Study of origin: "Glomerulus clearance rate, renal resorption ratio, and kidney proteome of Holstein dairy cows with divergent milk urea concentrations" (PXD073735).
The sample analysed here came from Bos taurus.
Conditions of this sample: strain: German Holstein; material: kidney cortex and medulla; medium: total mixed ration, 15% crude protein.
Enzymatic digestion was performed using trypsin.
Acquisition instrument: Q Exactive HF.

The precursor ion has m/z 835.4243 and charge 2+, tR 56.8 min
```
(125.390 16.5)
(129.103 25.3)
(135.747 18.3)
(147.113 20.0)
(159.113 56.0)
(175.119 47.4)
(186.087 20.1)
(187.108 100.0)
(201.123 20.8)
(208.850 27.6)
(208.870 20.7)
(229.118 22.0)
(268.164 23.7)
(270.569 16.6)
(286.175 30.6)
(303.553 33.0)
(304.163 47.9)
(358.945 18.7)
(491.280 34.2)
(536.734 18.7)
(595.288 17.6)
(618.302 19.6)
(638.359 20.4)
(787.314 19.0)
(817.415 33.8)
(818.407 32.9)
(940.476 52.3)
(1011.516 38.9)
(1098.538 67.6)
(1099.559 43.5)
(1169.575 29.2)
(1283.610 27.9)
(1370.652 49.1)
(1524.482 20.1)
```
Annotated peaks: y(1) +K = 147.113 | y(5) = 491.280 | y(6) +F = 638.359 | y(9) +SNT = 940.476 | y(10) +A = 1011.516 | y(11) +S = 1098.538 | y(12) +A = 1169.575 | y(13) +N = 1283.610 | y(14) +S = 1370.652 | b(2) +SV = 187.108 | b(9) = 817.415 | y(1)-H2O = 129.103 | a(2) = 159.113 | int(NA) = 186.087 | int(LS) = 201.123
Assignment: SVLSNASASNTFGSLSK
Confidence: 99%
PTMs: none; Stretches of unproven order: S1-V2, N10-T11, G13-S16